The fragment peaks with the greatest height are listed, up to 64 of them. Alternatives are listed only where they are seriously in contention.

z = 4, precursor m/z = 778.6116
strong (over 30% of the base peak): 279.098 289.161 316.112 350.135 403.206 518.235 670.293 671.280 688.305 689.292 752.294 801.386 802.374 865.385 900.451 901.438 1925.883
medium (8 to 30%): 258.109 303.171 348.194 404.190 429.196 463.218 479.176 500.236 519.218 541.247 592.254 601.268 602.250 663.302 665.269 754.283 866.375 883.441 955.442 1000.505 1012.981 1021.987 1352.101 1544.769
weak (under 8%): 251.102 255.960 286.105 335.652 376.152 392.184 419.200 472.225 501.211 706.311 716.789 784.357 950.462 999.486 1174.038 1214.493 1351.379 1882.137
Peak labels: y2 +NR 289.161 | y3 +N 403.206 | y4 +D 518.235 | y5 +M[+15.9949] 665.269 | y7 +LS 865.385 | b6 752.294 | y4-NH3 501.211 | y5-CH4SO 601.268 | y6-CH4SO 688.305 | y7-CH4SO 801.386 | internal YEG 350.135 | internal LYEG 463.218 | internal YEGE 479.176
Peptide: C[+57.0215]LYEGETAQIQSHISDTSIILSM[+15.9949]DNNR
Assignment confidence: 60%
Next best: -
Neutral mass: 3110.417 Da

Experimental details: Sample organism: Verticillium dahliae JR2. Recorded for this sample: strain: JR2; material: mycelium; medium: potato dextrose medium; time: 72 h growth; extract: GFP-Trap affinity pull-down. The digesting enzyme was trypsin. Data acquired on Q Exactive HF. Multiply charged fragments may be listed at their singly charged m/z, since the data were charge-deconvoluted.